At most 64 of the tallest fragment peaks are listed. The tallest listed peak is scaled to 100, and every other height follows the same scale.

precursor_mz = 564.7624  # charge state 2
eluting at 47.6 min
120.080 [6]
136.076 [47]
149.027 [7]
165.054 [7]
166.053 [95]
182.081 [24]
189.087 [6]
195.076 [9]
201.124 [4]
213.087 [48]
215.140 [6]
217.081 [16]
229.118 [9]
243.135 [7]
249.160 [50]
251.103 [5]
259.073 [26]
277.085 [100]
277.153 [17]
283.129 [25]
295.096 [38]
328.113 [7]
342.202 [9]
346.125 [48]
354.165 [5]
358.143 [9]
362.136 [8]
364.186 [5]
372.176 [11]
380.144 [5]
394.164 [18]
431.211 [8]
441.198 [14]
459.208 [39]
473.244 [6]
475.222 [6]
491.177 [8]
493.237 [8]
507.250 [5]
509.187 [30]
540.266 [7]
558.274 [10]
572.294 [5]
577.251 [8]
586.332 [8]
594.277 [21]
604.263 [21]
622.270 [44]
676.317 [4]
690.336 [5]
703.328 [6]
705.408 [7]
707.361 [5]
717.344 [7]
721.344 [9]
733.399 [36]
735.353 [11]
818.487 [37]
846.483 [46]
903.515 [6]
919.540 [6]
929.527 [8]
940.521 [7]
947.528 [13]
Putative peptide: IYSEEIVEM(ox)
Estimated confidence: very strong, 99%
Modifications: oxidation on M9
Formula: C49H77N9O19S
Calculated monoisotopic mass: 1127.5056 Da
Precursor error: +4.1 ppm
Bond coverage: 7 of 8
Organism: Homo sapiens
Observed mass: 1127.510 Da
Peak labels:
136.076  imm. Y
166.053  y1
189.087  int(SE-CO)
201.124  int(VE-CO)
215.140  int(EI-CO)
217.081  int(SE)
229.118  int(VE)
243.135  int(EI)
249.160  a2
251.103  int(YS)
277.085  y2-H2O
277.153  b2
295.096  y2
328.113  int(SEE-H2O)
342.202  int(EIV)
346.125  int(SEE)
354.165  int(EEI-H2O)
362.136  int(YSE-H2O)
364.186  b3
372.176  int(EEI)
380.144  int(YSE)
394.164  y3
459.208  int(SEEI)
475.222  b4-H2O
493.237  b4
507.250  y4
509.187  int(YSEE)
572.294  y5-CH4SO
594.277  a5
604.263  b5-H2O
622.270  b5
707.361  a6
717.344  b6-H2O
735.353  b6

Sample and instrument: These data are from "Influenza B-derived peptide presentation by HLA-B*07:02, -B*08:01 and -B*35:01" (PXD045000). The biological material was derived from Homo sapiens. Sample details: strain: C1R.B*35:01; material: B-lymphoblastoid cells; genotype: transfected with HLA-B*35:01; treatment: uninfected; extract: HLA class I peptides immunopurified with W6/32 antibody; fraction: pool 1. Digestion enzyme: none used. Acquired on Q Exactive.